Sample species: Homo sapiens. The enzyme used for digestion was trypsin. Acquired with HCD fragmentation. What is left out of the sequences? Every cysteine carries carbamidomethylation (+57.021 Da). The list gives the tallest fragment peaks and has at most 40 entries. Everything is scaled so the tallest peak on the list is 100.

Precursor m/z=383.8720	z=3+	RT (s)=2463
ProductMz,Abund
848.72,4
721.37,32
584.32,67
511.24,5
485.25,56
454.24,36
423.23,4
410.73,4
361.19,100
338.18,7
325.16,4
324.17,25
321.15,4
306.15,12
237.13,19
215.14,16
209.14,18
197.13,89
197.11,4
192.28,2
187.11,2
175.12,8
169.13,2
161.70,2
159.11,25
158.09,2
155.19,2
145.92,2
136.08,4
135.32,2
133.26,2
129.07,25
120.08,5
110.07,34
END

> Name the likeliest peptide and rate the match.
EISVHVFYR, 99%

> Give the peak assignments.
{"175.12": "y1+", "338.18": "y2+", "485.25": "y3+", "584.32": "y4+", "721.37": "y5+", "361.19": "y5++", "410.73": "y6++", "454.24": "y7++", "158.09": "y1-NH3+", "321.15": "y2-NH3+", "215.14": "a2+", "159.11": "internal-SV-CO", "187.11": "internal-SV", "209.14": "internal-VH-CO", "237.13": "internal-VH", "306.15": "internal-SVH-H2O", "324.17": "internal-SVH", "110.07": "imm(H)", "120.08": "imm(F)", "136.08": "imm(Y)"}